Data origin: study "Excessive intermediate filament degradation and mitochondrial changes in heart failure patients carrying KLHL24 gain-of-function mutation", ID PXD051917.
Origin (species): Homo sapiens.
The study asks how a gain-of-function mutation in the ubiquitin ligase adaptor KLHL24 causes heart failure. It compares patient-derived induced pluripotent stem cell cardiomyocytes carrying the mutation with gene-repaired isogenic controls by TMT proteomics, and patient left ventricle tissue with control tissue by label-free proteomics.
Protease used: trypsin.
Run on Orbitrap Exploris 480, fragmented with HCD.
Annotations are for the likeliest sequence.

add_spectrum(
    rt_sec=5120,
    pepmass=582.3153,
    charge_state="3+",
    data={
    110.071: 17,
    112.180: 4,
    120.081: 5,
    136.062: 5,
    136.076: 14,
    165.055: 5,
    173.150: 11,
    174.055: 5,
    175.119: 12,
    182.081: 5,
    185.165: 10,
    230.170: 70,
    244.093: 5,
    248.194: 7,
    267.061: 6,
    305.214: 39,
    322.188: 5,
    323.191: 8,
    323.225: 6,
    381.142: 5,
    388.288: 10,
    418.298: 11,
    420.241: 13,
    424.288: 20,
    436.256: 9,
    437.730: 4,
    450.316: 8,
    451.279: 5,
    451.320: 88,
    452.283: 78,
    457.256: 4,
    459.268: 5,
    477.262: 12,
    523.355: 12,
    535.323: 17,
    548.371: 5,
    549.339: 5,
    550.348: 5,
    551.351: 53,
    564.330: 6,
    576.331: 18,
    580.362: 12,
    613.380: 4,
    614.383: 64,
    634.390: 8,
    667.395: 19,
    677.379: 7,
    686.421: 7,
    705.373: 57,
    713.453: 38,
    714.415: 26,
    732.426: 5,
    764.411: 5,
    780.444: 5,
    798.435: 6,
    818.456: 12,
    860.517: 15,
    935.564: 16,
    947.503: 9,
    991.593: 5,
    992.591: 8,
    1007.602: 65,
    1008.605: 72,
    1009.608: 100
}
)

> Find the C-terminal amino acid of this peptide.
K = lysine.

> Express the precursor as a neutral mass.
The expression (m/z − 1.00728) × 3 evaluates to 1743.924 Da.

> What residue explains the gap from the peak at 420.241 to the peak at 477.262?
The gap equals 57.021 and corresponds to glycine (G), which has a residue mass of 57.021.

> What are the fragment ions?
| m/z | ion |
|---|---|
| 451.320 | y(1) |
| 580.362 | y(2) |
| 667.395 | y(3) |
| 798.435 | y(4) |
| 420.241 | b(1) |
| 477.262 | b(2) |
| 576.331 | b(3) |
| 705.373 | b(4) |
| 818.456 | b(5) |
| 947.503 | b(6) |
| 677.379 | a(4) |
| 305.214 | cleaved tag |

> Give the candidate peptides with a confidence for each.
[+304.2071]-N[+0.9840]GVEIEMSEK[+304.2071]
Match probability: 99%

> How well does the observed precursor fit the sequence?
Calc. m/z 582.3143, error +1.8 ppm.

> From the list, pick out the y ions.
y1, y2, y3 and y4.